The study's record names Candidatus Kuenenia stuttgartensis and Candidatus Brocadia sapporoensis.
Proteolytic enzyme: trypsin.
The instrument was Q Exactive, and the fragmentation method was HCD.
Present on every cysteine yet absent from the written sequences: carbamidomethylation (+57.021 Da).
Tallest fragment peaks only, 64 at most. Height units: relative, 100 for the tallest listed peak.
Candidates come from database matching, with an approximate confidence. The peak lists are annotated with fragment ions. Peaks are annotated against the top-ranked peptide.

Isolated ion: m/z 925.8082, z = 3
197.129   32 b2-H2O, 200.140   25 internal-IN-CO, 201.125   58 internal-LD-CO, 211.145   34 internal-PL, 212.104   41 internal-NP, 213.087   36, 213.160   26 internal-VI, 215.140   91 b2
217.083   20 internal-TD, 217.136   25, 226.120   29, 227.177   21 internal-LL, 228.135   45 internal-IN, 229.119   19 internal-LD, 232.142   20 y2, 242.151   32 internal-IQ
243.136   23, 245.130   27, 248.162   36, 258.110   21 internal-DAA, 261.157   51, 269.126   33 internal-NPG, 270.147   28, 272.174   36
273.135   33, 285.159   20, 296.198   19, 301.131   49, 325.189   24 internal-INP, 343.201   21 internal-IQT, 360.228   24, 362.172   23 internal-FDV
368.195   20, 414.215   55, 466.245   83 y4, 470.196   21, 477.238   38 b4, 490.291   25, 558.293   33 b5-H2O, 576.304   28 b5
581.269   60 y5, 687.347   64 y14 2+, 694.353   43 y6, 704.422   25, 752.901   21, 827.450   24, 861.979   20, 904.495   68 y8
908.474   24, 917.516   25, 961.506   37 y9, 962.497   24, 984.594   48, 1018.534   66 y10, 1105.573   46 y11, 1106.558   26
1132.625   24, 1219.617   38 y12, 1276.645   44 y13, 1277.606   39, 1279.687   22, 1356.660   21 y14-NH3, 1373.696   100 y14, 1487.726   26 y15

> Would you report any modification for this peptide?
The answer is no.

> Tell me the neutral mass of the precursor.
That works out to 2774.403 Da: (m/z − 1.00728) × 3.

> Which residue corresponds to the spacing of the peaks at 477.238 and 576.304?
The gap amounts to 99.066; the matching residue is valine (V) at residue mass 99.068.

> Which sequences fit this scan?
TIFDVIQTDAAINPGNSGGPLLDSFGR
P(correct): 99%

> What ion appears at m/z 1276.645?
The signal at m/z 1276.645 corresponds to y13, namely the last 13 residues (GNSGGPLLDSFGR), charge 1+.

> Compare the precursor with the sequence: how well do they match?
From the calculated m/z, 925.8031, an error of +5.5 ppm follows.

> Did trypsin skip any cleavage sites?
No, none.

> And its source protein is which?
Serine protease-like protein (htrA_3, A0A2C9CIJ0, Kuenenia stuttgartiensis), residues 196 to 222.